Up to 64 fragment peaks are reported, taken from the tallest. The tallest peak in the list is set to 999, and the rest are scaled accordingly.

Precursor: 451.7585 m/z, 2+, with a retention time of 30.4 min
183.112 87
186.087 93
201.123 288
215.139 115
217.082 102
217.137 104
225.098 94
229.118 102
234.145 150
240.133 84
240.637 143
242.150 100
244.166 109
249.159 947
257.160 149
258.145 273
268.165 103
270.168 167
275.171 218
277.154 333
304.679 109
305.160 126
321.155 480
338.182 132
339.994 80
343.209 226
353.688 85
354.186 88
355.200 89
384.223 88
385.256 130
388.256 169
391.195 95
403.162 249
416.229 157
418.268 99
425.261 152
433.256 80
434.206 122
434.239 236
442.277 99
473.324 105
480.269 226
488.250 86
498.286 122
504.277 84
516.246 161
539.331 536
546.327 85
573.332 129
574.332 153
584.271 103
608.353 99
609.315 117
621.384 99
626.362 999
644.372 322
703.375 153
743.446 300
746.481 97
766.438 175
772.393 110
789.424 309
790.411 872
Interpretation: IYSPGPLR (0.99)
Theoretical neutral mass: 901.5022 Da
Source protein: ABC transporter domain-containing protein (CTHT_0043490, G0S8U8)
Residues: 474-481
Ion assignments:
y6	626.362
a2	249.159
y5	539.331
b2	277.154
y7	789.424
y5++	270.168
y3	385.256
y7-NH3	772.393
y6-H2O++	304.679
int. GPL	268.165
y6-H2O	608.353
y4	442.277

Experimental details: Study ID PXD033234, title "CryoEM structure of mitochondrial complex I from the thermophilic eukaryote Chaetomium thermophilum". Sample source (organism): Thermochaetoides thermophila. The sample: material: purified mitochondrial complex I. Digestion: trypsin. Spectra were acquired by HCD fragmentation; the instrument was Orbitrap Fusion Lumos.